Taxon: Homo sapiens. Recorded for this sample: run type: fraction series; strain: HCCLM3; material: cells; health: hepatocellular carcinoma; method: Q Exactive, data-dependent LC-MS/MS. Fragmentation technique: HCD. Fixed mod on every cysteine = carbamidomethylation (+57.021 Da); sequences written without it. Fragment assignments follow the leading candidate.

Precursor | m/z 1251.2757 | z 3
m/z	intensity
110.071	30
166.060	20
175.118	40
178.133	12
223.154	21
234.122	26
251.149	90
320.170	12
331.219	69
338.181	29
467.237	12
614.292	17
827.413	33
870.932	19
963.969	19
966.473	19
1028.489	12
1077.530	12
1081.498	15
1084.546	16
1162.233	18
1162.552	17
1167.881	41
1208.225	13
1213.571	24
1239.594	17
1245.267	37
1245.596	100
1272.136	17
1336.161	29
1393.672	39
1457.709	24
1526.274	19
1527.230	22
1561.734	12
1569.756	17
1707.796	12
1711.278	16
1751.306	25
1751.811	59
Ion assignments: 1245.596 [p-NH3(3+)], 251.149 [b2], 331.219 [y2], 175.118 [y1], 1393.672 [y24(2+)], 1245.267 [p-H2O(3+)], 827.413 [y15(2+)], 110.071 [Imm-H], 1336.161 [y23(2+)], 338.181 [b3], 234.122 [b4-H2O(2+)], 1457.709 [y25(2+)], 1213.571 [y31(3+)], 223.154 [a2], 870.932 [y16(2+)], 966.473 [b8], 963.969 [y17(2+)], 1569.756 [y27(2+)], 614.292 [b5], 1711.278 [b30(2+)], 1081.498 [b9], 320.170 [b3-H2O], 1077.530 [y19(2+)], 467.237 [b4-H2O], 1707.796 [y29(2+)]
Possible identities: {"LHSFESHKDEIFQVQWSPHNETILASSGTDRR": "90%"}
PTMs: none
Intensity explained: 70%
Cleavages seen: 13 of 31
From protein: Histone-binding protein RBBP4 (RBBP4, Q09028)
Residues: 310-341
Species: Homo sapiens
Stretches of unproven order: F4-E5, S6-H7, E10-Q13, V14-Q15, P18-D30